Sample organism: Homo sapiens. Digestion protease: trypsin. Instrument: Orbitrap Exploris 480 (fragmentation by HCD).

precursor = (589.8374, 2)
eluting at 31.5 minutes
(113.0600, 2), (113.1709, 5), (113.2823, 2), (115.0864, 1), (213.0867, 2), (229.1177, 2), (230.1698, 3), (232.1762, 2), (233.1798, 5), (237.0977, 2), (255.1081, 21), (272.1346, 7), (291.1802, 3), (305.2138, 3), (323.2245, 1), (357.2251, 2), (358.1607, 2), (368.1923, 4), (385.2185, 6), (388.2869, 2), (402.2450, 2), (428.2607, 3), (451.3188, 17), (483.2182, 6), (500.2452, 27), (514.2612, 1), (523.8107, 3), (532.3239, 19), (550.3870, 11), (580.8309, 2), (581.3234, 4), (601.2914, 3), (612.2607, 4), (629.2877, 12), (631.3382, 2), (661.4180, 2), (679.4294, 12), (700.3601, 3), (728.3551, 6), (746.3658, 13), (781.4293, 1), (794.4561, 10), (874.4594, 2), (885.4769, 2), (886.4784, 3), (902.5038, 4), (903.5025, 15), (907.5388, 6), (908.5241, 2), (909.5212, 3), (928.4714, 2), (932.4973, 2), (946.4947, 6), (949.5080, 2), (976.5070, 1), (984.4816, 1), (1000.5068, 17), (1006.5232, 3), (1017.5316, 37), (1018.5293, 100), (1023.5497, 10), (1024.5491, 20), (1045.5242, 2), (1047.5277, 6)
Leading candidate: DRLDEVK[TMTpro] (very strong)
Modifications: a TMTpro tag on K7 | Monoisotopic mass: 1177.6627 Da | Precursor mass error: -2.1 ppm | Matched intensity: 40% | Bond coverage: 6 of 6 | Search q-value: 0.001 | Protein: Apolipoprotein E (APOE, P02649) | Location: 245-251 | Measured neutral mass: 1177.660 Da | Residues the ladder does not order: none
Fragment annotation:
  255.1081 b2-NH3+
  272.1346 b2+
  305.2138 intact tag
  357.2251 a3+
  358.1607 internal LDE
  368.1923 b3-NH3+
  385.2185 b3+
  451.3188 y1+
  483.2182 b4-NH3+
  500.2452 b4+
  514.2612 internal RLDE
  523.8107 y6-NH3++
  532.3239 y6++
  550.3870 y2+
  580.8309 precursor-H2O++
  581.3234 precursor-NH3++
  601.2914 a5+
  612.2607 b5-NH3+
  629.2877 b5+
  661.4180 y3-H2O+
  679.4294 y3+
  700.3601 a6+
  728.3551 b6+
  794.4561 y4+
  907.5388 y5+